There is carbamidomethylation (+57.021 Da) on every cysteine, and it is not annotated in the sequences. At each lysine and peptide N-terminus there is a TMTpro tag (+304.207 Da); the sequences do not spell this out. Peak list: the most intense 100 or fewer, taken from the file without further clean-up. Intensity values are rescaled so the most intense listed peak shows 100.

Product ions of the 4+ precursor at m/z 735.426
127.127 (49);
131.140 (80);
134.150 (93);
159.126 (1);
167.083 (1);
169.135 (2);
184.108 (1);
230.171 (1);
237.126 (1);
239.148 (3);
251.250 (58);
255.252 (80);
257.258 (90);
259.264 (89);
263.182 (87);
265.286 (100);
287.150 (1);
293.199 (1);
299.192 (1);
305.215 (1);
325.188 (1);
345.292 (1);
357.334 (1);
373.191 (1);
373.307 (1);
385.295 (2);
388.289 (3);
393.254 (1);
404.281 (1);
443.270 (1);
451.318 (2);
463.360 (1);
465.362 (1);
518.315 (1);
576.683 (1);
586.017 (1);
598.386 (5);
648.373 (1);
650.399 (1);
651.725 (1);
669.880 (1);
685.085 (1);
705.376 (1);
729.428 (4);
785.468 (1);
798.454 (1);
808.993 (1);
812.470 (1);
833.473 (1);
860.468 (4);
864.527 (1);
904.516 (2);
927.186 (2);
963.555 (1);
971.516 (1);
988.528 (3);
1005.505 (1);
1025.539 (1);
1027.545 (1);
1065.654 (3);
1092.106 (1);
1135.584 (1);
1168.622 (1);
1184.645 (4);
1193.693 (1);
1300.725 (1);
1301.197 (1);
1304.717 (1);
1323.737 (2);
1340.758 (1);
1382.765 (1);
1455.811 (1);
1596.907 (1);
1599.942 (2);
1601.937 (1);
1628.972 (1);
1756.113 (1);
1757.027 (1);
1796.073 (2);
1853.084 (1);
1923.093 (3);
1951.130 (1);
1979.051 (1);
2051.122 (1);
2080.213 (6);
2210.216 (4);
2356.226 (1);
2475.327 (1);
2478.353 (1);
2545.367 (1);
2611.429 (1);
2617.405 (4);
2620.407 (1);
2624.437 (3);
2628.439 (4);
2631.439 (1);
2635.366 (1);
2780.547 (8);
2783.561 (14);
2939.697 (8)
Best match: VNKNEEKPVQMMFK (confidence 0.90)
Modifications: only the fixed ones
Molecular formula: C107[13C]28H224N24[15N]8O34S2
Matched intensity: 28%
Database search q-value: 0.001
Neutral mass: 2937.675 Da
Identified fragments:
127.127  reporter
131.140  reporter
134.150  reporter
305.215  tag ion
404.281  b1
451.318  y1
598.386  y2
729.428  y3
860.468  y4
988.528  y5
1184.645  y7

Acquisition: The sample originates from Cricetulus griseus. Experimental condition: run type: fraction series; strain: CHO-K1 GS; material: cells; extract: tryptic peptides, high pH reversed-phase fraction; fraction: fraction 4. Digestion was done with trypsin. Instrument for these spectra: timsTOF Pro.